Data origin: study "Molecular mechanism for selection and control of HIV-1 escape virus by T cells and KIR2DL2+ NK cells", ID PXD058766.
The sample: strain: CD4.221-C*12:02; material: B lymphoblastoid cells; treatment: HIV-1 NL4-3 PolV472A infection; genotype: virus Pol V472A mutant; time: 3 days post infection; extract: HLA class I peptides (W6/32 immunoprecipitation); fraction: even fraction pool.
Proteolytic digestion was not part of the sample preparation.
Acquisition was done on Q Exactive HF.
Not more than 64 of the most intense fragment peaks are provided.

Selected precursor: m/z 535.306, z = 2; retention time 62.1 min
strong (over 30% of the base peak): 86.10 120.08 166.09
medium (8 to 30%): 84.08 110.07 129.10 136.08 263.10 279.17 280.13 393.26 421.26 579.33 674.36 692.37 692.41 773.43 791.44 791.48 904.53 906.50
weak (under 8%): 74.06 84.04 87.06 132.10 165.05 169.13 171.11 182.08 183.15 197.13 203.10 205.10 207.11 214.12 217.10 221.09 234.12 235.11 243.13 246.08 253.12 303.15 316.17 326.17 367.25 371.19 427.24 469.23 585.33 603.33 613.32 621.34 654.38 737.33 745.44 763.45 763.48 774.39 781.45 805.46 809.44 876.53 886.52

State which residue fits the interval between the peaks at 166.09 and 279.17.
The spacing of 113.08 matches leucine or isoleucine (L/I), whose residue mass is 113.08.

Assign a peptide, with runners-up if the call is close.
VAIHPSSVLF - 99%

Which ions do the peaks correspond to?
166.09 is y1 +F; 279.17 is y2 +L; 171.11 is b2 +VA; 421.26 is b4 +IH; 692.37 is b7 +PSS; 791.44 is b8 +V; 904.53 is b9 +L; 674.36 is b7-H2O; 773.43 is b8-H2O; 886.52 is b9-H2O; 393.26 is a4; 763.45 is a8; 876.53 is a9; 371.19 is PSSV internal; 86.10 is imm(L/I); 110.07 is imm(H); 120.08 is imm(F)
Looks chimeric with: PIRPDIVNF, 2+, precursor 535.80. Ions: 280.13 is y2; 367.25 is b3; 579.33 is b5; 692.41 is b6; 791.48 is b7